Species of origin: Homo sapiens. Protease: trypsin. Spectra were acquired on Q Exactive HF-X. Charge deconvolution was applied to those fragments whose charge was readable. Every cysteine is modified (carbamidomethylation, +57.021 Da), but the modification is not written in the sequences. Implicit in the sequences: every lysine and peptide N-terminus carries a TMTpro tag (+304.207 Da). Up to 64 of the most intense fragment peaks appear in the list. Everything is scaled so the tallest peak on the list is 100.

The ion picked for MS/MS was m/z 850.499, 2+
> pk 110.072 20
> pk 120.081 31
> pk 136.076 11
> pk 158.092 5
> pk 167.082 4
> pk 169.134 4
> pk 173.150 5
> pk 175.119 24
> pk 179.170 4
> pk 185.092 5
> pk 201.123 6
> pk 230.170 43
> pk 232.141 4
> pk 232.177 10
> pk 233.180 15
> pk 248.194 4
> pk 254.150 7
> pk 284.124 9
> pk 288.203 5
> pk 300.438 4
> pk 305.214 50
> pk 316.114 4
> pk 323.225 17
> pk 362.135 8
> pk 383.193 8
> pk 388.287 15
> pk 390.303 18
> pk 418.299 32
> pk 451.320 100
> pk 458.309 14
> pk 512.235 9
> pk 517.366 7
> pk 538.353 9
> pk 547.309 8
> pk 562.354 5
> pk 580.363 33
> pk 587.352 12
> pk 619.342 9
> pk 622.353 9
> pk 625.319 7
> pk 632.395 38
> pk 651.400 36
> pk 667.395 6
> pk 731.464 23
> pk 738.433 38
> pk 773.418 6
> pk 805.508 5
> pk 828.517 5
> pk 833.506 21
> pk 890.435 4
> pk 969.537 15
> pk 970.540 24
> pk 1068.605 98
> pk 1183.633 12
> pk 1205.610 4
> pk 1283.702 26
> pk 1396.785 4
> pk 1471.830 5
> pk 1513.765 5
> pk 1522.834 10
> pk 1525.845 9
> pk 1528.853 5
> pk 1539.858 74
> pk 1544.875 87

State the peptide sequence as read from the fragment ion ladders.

Given a precursor m/z of 850.499 and a charge of 2+, the neutral mass equals 1698.983 Da.

y-ion ladder, read starting at the C-terminus, from H2O plus a proton (19.018):
y1 175.119: +156.101 = R
y2 232.141: +57.022 = G
y4 458.309: +226.168 = possibly L/I + L/I
y5 587.352: +129.043 = E
y 773.418: +186.066 = a gap that may be W, or A + D, or E + G (this step gives no order)
y 969.537: +196.119 = a gap that may be P + V (this step gives no order)
y 1068.605: +99.068 = V
y 1183.633: +115.028 = D
Mass difference, last y ion to MH+: 516.36 = a gap that may be L/I + V, after taking off the terminal +304.21 (this step gives no order)

b series (read from the N-terminus; start 1.007, a proton):
b1 418.299: +417.292 = L/I with the terminal +304.21
b2 517.366: +99.067 = V
b3 632.395: +115.029 = D
b4 731.464: +99.069 = V
b5 828.517: +97.053 = P

The complement of y 773.418 lies 99.06 from b 828.517: V

So far the sequence reads LVDVPV[186.066]E[226.168]GR, with masses in place of the unread parts. Leu and Ile weigh the same, so both are written L.

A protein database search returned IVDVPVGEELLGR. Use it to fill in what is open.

- GE: calculated 186.064, observed 186.066
- LL: calculated 226.168, observed 226.168
Whole peptide: calculated 1698.984 Da, measured 1698.983.

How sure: 99%
Peak assignments:
m/z 175.119: y1
m/z 232.141: y2
m/z 458.309: y4
m/z 587.352: y5
m/z 773.418: y7
m/z 969.537: y9
m/z 1068.605: y10
m/z 1183.633: y11
m/z 418.299: b1
m/z 517.366: b2
m/z 632.395: b3
m/z 731.464: b4
m/z 828.517: b5
m/z 158.092: y1-17
m/z 390.303: a1
m/z 254.150: int(PVG)
m/z 316.114: int(GEE)
m/z 383.193: int(PVGE)
m/z 512.235: int(PVGEE)
m/z 625.319: int(PVGEEL)
m/z 305.214: tag ion